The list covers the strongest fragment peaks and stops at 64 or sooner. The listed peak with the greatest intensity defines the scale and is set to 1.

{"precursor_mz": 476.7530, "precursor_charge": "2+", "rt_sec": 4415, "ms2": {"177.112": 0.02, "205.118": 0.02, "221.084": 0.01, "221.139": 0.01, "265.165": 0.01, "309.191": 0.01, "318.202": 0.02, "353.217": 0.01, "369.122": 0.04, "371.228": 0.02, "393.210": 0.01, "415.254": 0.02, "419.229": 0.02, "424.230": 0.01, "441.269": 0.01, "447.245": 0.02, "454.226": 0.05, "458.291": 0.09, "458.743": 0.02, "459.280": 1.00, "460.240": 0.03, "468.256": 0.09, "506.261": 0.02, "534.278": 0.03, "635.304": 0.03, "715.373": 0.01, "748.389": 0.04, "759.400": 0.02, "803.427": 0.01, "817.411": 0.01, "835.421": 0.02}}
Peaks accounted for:
205.12 → y2
318.20 → y3
447.25 → y4
534.28 → y5
419.23 → b4
506.26 → b5
635.30 → b6
748.39 → b7
835.42 → b8
817.41 → b8-H2O
Candidate: SLAFSEISV
How sure: 0.45
Also possible: TVFASELSV 0.45
More than one peptide fits the precursor and some of the fragments.
Measured neutral mass: 951.491 Da

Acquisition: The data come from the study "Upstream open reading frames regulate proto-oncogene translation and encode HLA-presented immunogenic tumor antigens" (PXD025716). The sample derives from Homo sapiens. Conditions of this sample: material: CD34-enriched hematopoietic progenitor cells from mobilized blood; clinical group: benign (no hematological malignancy); extract: HLA class I peptides (W6/32 immunoaffinity); method: nano-LC-MS/MS, Orbitrap Fusion Lumos, CID, positive. No protease digestion was performed before the peptides were measured. Fragmentation was done with CID.